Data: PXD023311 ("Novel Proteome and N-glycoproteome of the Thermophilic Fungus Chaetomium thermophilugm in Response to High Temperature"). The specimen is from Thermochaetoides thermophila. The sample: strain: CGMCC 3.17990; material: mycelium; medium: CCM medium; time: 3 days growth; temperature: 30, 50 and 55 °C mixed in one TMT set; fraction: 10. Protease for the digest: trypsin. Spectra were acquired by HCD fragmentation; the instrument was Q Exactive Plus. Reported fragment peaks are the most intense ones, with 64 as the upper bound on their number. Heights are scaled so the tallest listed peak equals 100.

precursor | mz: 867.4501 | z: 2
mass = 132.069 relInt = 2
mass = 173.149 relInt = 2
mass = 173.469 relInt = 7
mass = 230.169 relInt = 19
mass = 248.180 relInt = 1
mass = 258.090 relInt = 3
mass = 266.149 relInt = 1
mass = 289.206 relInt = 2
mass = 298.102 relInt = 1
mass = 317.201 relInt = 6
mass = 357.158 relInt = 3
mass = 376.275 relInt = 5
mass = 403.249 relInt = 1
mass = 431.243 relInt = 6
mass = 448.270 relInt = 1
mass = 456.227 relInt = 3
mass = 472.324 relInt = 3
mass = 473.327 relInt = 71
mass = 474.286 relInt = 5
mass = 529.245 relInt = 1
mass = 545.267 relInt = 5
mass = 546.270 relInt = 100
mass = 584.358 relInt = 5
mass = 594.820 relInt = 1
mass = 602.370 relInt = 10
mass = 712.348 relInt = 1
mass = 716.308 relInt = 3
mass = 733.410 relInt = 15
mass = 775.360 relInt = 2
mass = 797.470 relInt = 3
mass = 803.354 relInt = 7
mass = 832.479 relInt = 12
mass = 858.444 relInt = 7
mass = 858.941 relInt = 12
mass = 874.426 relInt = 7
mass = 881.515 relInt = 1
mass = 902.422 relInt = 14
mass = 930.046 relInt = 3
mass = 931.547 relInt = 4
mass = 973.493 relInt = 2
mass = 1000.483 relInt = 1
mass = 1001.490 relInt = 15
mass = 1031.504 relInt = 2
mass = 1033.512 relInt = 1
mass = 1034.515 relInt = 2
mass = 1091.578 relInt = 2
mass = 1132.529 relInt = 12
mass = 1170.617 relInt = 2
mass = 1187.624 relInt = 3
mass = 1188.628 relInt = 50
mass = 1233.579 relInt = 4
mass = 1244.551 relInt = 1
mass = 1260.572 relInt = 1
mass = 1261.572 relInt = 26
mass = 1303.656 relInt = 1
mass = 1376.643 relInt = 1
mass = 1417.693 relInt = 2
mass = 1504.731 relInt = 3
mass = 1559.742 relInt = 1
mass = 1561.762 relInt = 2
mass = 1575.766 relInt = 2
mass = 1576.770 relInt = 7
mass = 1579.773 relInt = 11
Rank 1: (tmt)-SNDPC(cam)VVMEPK(tmt)
Posterior probability: 99%
Modified residues: a TMT 6/10/11-plex tag on the N-terminus, carbamidomethylation on C5 and a TMT 6/10/11-plex tag on K11
Elemental formula: C68[13C]8H126N16[15N]2O23S2
Monoisotopic mass: 1732.8894 Da
Explained intensity: 86%
Species: Chaetomium thermophilum
Observed mass: 1732.886 Da
Residues the ladder does not order: none
Interpreted peaks:
mass = 132.069 relInt = 2 assignment = ?
mass = 173.149 relInt = 2 assignment = ?
mass = 173.469 relInt = 7 assignment = ?
mass = 230.169 relInt = 19 assignment = cleaved tag
mass = 248.180 relInt = 1 assignment = ?
mass = 258.090 relInt = 3 assignment = int. PC(cam)
mass = 266.149 relInt = 1 assignment = ?
mass = 289.206 relInt = 2 assignment = a1
mass = 298.102 relInt = 1 assignment = ?
mass = 317.201 relInt = 6 assignment = b1
mass = 357.158 relInt = 3 assignment = int. PC(cam)V
mass = 376.275 relInt = 5 assignment = y1
mass = 403.249 relInt = 1 assignment = a2
mass = 431.243 relInt = 6 assignment = b2
mass = 448.270 relInt = 1 assignment = ?
mass = 456.227 relInt = 3 assignment = int. PC(cam)VV
mass = 472.324 relInt = 3 assignment = ?
mass = 473.327 relInt = 71 assignment = y2
mass = 474.286 relInt = 5 assignment = ?
mass = 529.245 relInt = 1 assignment = b3-NH3
mass = 545.267 relInt = 5 assignment = ?
mass = 546.270 relInt = 100 assignment = b3
mass = 584.358 relInt = 5 assignment = y3-H2O
mass = 594.820 relInt = 1 assignment = y8++
mass = 602.370 relInt = 10 assignment = y3
mass = 712.348 relInt = 1 assignment = ?
mass = 716.308 relInt = 3 assignment = int. PC(cam)VVME
mass = 733.410 relInt = 15 assignment = y4
mass = 775.360 relInt = 2 assignment = a5
mass = 797.470 relInt = 3 assignment = ?
mass = 803.354 relInt = 7 assignment = b5
mass = 832.479 relInt = 12 assignment = y5
mass = 858.444 relInt = 7 assignment = precursor-H2O++
mass = 858.941 relInt = 12 assignment = precursor-NH3++
mass = 874.426 relInt = 7 assignment = a6
mass = 881.515 relInt = 1 assignment = ?
mass = 902.422 relInt = 14 assignment = b6
mass = 930.046 relInt = 3 assignment = ?
mass = 931.547 relInt = 4 assignment = y6
mass = 973.493 relInt = 2 assignment = a7
mass = 1000.483 relInt = 1 assignment = ?
mass = 1001.490 relInt = 15 assignment = b7
mass = 1031.504 relInt = 2 assignment = ?
mass = 1033.512 relInt = 1 assignment = ?
mass = 1034.515 relInt = 2 assignment = ?
mass = 1091.578 relInt = 2 assignment = y7
mass = 1132.529 relInt = 12 assignment = b8
mass = 1170.617 relInt = 2 assignment = y8-H2O
mass = 1187.624 relInt = 3 assignment = ?
mass = 1188.628 relInt = 50 assignment = y8
mass = 1233.579 relInt = 4 assignment = a9
mass = 1244.551 relInt = 1 assignment = b9-NH3
mass = 1260.572 relInt = 1 assignment = ?
mass = 1261.572 relInt = 26 assignment = b9
mass = 1303.656 relInt = 1 assignment = y9
mass = 1376.643 relInt = 1 assignment = ?
mass = 1417.693 relInt = 2 assignment = y10
mass = 1504.731 relInt = 3 assignment = ?
mass = 1559.742 relInt = 1 assignment = ?
mass = 1561.762 relInt = 2 assignment = ?
mass = 1575.766 relInt = 2 assignment = ?
mass = 1576.770 relInt = 7 assignment = ?
mass = 1579.773 relInt = 11 assignment = ?